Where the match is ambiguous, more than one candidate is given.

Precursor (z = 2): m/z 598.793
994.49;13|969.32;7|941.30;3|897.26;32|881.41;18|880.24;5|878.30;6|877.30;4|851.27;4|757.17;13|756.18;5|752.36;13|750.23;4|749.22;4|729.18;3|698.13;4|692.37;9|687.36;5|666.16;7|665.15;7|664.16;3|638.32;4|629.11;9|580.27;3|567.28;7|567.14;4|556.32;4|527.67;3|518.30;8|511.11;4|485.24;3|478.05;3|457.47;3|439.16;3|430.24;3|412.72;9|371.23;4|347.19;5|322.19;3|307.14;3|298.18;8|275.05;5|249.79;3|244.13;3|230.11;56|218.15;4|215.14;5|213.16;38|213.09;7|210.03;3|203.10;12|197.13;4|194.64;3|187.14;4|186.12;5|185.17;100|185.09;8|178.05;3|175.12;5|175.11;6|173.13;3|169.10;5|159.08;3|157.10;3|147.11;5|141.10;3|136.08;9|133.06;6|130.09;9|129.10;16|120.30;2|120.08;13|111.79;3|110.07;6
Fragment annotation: 147.11 (y1); 218.15 (y2); 567.28 (y4); 638.32 (y5); 752.36 (y6); 881.41 (y7); 994.49 (y8); 203.10 (b2); 129.10 (y1-H2O); 130.09 (y1-NH3); 185.09 (b2-H2O); 298.18 (b3-H2O); 175.11 (a2); 136.08 (immonium Y)
Top candidate: TTIENAYE[Carbamidomethyl]AK
Chance of being right: 0.45
Could also be: none found
Observed mass: 1195.571 Da

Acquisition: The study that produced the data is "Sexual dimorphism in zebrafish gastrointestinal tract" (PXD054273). organism=Danio rerio. Recorded for this sample: material: gastrointestinal tract. The peptides come from proteins digested with trypsin. Note that the data were acquired on Q Exactive HF with HCD fragmentation.